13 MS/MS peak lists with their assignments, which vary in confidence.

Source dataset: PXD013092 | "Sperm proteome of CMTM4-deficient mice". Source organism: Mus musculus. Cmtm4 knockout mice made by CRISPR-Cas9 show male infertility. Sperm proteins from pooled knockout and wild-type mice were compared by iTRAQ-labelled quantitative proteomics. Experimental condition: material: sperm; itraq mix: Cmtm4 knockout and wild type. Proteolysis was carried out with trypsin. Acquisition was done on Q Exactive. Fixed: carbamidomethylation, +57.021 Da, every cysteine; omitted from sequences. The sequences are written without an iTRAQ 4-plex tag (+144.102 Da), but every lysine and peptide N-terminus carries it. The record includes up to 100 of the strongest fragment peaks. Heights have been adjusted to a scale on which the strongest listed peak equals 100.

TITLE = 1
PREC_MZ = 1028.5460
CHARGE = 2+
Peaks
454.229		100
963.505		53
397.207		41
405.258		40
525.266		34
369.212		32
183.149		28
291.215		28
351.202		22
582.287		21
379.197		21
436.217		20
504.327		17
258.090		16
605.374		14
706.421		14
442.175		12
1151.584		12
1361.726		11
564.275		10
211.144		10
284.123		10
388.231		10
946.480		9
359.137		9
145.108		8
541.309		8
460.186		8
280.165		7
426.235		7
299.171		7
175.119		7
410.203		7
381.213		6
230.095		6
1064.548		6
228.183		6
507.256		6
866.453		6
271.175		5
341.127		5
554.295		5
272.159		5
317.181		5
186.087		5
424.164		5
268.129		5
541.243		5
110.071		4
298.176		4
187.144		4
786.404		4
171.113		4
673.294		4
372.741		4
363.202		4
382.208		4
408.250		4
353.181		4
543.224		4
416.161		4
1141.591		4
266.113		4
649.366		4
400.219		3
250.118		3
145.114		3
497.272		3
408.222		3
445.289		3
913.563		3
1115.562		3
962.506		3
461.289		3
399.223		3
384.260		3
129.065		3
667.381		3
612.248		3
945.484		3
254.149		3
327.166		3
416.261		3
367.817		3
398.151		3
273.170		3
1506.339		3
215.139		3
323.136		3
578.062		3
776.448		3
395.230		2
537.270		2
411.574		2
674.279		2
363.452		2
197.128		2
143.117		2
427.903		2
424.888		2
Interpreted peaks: -
Best candidate: no peptide assigned

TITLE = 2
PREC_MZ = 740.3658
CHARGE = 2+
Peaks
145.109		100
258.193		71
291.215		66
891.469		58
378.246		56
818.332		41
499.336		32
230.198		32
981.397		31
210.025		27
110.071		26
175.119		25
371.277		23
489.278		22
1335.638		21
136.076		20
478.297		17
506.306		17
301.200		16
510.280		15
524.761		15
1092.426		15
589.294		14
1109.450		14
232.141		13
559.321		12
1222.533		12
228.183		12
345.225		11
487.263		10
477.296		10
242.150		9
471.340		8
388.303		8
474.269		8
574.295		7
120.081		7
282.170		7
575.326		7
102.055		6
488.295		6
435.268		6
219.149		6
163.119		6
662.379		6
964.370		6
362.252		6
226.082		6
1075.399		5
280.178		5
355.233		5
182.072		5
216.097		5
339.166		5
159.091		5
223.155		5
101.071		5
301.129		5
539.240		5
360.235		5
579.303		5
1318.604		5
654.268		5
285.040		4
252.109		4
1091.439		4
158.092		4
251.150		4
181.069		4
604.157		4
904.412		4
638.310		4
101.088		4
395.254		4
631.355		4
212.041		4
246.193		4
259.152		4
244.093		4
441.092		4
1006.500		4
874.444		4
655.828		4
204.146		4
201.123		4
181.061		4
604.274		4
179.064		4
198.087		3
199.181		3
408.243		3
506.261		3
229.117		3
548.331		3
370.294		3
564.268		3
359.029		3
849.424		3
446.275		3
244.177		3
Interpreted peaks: -
Best candidate: no reliable match

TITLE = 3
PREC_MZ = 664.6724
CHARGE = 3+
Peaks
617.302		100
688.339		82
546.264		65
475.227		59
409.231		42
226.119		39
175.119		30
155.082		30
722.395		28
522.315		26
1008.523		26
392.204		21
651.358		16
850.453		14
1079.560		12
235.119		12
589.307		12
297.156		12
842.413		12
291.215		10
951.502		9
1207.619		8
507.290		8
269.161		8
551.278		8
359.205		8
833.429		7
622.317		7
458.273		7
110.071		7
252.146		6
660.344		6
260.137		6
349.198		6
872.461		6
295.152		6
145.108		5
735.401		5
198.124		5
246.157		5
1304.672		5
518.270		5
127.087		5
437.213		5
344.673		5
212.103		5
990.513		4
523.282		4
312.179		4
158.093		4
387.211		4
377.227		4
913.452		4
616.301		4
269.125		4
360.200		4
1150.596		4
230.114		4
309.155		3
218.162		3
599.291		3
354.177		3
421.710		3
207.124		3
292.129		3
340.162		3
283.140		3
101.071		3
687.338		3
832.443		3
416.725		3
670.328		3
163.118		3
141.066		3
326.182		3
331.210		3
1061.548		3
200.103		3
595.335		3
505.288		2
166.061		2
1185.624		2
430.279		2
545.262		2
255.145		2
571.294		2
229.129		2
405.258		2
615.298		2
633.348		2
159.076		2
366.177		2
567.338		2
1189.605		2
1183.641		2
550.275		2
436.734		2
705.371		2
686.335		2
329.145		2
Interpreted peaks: -
Best candidate: no reliable match

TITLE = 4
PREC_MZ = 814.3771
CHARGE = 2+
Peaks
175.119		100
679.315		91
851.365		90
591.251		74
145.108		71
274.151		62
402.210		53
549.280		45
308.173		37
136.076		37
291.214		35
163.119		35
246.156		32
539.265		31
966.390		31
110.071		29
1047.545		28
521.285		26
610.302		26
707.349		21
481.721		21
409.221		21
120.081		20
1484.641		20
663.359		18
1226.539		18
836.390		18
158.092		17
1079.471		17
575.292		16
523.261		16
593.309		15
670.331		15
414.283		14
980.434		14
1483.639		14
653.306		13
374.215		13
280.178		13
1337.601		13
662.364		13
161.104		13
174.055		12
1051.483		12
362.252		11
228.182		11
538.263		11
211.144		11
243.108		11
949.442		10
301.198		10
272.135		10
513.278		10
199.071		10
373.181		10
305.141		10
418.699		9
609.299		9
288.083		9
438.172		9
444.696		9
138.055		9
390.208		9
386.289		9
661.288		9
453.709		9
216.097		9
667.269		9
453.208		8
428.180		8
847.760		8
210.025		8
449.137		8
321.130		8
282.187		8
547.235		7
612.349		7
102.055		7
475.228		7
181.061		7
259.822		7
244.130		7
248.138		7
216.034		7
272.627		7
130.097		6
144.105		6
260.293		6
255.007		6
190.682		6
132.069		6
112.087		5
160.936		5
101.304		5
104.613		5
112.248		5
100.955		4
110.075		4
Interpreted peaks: -
Best candidate: unidentified

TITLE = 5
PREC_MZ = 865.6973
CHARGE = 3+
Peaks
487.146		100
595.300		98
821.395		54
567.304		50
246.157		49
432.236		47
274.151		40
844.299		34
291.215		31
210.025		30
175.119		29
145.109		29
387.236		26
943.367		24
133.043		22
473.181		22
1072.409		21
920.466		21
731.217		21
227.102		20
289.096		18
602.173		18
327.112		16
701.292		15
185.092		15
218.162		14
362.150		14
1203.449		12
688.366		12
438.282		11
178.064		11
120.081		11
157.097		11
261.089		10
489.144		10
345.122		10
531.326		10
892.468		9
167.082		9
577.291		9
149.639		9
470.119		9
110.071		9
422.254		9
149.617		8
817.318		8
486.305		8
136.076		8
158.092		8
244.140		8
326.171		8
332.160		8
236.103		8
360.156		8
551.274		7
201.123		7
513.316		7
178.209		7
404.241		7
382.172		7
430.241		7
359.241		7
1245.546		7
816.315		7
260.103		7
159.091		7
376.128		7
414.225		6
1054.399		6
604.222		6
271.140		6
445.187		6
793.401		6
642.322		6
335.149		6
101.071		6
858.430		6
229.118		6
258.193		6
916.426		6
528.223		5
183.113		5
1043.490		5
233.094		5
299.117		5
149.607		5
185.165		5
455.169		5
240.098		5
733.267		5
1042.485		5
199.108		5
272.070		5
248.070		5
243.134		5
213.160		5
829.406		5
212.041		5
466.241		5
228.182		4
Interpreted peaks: -
Best candidate: no peptide assigned

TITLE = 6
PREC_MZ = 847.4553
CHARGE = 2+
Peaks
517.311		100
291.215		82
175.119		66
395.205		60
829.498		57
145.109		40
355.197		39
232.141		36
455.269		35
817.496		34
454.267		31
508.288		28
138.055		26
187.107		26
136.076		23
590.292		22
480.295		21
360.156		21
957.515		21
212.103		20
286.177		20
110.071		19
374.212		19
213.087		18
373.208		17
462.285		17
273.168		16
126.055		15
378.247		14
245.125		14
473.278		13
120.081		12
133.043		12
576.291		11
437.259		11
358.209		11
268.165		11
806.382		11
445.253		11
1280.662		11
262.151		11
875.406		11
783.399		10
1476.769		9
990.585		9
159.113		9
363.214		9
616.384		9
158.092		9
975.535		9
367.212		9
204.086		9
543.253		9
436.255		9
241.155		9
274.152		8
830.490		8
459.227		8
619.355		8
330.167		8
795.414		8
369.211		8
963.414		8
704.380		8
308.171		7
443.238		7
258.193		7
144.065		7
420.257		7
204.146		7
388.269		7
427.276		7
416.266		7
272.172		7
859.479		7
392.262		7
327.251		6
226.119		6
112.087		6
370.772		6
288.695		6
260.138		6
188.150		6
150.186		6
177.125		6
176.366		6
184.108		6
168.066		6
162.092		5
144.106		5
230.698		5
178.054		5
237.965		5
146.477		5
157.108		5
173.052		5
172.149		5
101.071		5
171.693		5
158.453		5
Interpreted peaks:
mz,ion
291.215,y1 +K
420.257,y2 +E
517.311,y3 +P
616.384,y4 +V
975.535,y7 +PDF
232.141,b1 +S
395.205,b2 +Y
508.288,b3 +I
957.515,y7-18
204.146,a1
367.212,a2
480.295,a3
360.156,int PDF
459.227,int PDFV
120.081,imm(F)
136.076,imm(Y)
145.109,tag ion
Best candidate: SYIPNPDFVPEK
Certainty: 0.90
Chemical formula: C74[13C]6H120N16[15N]2O22
Order taken from the database: P4-N5, P6-F8

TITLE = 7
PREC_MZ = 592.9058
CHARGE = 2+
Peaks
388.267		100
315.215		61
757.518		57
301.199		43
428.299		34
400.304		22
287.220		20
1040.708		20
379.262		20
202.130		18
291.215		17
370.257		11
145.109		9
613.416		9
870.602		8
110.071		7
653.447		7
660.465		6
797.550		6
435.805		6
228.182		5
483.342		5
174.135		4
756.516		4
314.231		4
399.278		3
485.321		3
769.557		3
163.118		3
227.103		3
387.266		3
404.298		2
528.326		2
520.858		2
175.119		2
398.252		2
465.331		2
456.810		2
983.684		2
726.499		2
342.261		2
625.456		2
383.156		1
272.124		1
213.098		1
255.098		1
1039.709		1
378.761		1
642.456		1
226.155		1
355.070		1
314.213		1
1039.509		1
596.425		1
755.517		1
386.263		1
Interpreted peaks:
mz,ion
291.215,y1 +K
388.267,y2 +P
660.465,y3 +K
757.518,y4 +P
379.262,y4^2
870.602,y5 +L
435.805,y5^2
983.684,y6 +L
202.130,b1 +G
315.215,b2 +L
428.299,b3 +L
797.550,b5 +PK
399.278,b5^2
370.257,y2-18
642.456,y3-18
174.135,a1
287.220,a2
400.304,a3
769.557,a5
483.342,int LPK
596.425,int LLPK
145.109,tag ion
Best candidate: GLLPKPK
Certainty: 0.90
Chemical formula: C48[13C]9H101N12[15N]3O11
Order taken from the database: none

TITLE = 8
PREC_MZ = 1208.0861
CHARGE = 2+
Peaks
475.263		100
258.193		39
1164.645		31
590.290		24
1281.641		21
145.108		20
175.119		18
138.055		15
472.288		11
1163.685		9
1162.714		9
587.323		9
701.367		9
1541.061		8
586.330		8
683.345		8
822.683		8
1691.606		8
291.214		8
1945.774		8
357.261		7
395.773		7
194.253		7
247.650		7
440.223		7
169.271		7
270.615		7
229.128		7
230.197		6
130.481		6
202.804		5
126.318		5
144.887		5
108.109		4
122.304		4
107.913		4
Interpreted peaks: -
Best candidate: unknown

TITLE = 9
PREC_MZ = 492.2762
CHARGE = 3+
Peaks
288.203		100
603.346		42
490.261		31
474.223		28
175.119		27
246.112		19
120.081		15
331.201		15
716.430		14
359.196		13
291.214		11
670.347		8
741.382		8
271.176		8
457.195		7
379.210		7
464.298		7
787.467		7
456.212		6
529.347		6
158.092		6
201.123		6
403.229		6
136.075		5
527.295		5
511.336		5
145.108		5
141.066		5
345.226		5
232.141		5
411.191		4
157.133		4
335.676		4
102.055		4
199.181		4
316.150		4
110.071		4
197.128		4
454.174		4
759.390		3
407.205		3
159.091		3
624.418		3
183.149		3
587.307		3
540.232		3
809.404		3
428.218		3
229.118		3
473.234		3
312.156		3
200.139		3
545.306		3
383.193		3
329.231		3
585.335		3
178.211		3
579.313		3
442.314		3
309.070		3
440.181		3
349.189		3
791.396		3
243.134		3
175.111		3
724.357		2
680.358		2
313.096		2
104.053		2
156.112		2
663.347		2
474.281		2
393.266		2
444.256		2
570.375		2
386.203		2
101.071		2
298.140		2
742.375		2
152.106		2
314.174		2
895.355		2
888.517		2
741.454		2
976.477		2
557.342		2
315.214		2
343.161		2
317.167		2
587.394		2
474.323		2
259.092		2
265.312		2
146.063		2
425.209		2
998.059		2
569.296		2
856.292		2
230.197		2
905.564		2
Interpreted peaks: -
Best candidate: none found

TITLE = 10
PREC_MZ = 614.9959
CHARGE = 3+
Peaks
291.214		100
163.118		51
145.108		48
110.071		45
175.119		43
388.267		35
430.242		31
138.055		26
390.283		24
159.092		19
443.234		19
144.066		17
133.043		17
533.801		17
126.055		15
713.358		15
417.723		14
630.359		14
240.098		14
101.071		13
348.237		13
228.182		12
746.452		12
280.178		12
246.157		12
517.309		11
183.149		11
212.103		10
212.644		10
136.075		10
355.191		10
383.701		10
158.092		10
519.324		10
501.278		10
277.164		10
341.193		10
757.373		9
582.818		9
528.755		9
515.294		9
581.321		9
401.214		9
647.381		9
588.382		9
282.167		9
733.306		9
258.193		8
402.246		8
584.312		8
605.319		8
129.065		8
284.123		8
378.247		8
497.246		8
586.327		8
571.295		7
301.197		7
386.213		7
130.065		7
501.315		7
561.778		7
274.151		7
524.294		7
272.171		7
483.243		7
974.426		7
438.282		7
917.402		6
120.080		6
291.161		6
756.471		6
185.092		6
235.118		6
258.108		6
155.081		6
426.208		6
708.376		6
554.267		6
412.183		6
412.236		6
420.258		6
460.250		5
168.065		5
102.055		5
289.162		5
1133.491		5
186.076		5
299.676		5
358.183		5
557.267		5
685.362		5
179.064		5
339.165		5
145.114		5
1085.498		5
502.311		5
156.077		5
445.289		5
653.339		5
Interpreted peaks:
mz,ion
291.214,y1 +K
390.283,y2 +V
519.324,y3 +E
647.381,y4 +Q
746.452,y5 +V
246.157,b1 +T
430.242,b3 +PS
584.312,b5 +PG
713.358,b6 +E
501.315,y3-18
630.359,y4-17
412.236,b3-18
402.246,a3
685.362,a6
284.123,int PGE
339.165,int PSPG
412.183,int PGEQ
101.071,imm(Q)
102.055,imm(E)
145.108,tag ion
Best candidate: TPSPGEQQQVQEVK
Certainty: 0.98
Chemical formula: C73[13C]6H131N21[15N]2O27
Order taken from the database: P2-S3, P4-G5

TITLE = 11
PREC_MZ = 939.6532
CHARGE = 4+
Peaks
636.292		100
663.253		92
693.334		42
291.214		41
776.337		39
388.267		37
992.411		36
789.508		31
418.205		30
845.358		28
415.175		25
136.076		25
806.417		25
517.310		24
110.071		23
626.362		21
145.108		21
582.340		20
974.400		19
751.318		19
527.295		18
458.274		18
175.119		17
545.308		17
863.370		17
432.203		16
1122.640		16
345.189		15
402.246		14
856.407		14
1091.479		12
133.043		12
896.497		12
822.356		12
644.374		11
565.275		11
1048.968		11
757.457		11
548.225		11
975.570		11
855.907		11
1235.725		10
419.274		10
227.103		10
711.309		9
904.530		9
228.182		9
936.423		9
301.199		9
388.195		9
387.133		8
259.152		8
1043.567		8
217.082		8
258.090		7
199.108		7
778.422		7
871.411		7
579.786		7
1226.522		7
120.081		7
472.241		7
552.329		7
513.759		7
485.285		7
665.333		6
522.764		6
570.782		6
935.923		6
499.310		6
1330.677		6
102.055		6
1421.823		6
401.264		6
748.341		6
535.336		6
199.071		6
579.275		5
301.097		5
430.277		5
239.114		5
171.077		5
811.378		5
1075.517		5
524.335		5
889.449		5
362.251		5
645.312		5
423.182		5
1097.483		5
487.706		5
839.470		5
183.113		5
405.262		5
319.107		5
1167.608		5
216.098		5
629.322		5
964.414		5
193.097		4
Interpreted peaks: -
Best candidate: no confident match

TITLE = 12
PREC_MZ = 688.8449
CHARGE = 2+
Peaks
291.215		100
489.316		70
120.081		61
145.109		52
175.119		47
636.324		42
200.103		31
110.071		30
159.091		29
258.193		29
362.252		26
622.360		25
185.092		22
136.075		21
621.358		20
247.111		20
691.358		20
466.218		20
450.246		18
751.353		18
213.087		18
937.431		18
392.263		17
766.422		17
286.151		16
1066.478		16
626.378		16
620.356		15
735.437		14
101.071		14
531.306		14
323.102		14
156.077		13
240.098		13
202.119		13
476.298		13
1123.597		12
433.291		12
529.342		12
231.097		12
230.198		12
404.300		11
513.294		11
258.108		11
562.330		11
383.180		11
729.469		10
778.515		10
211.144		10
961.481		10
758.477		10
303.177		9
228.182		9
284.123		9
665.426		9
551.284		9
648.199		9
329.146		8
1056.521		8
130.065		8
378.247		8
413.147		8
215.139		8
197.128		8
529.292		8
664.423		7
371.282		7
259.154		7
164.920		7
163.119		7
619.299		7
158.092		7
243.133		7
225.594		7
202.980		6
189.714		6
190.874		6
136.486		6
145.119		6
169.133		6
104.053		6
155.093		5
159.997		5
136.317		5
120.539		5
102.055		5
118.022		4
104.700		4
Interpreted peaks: -
Best candidate: no peptide assigned

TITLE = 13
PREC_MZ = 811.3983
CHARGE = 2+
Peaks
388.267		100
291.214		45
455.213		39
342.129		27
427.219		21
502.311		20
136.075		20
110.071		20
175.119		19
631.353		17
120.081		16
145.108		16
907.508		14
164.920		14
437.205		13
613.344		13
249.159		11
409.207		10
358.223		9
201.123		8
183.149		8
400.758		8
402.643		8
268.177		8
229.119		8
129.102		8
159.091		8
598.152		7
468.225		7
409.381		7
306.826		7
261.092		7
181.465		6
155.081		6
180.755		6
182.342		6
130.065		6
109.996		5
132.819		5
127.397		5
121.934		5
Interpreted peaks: -
Best candidate: no peptide assigned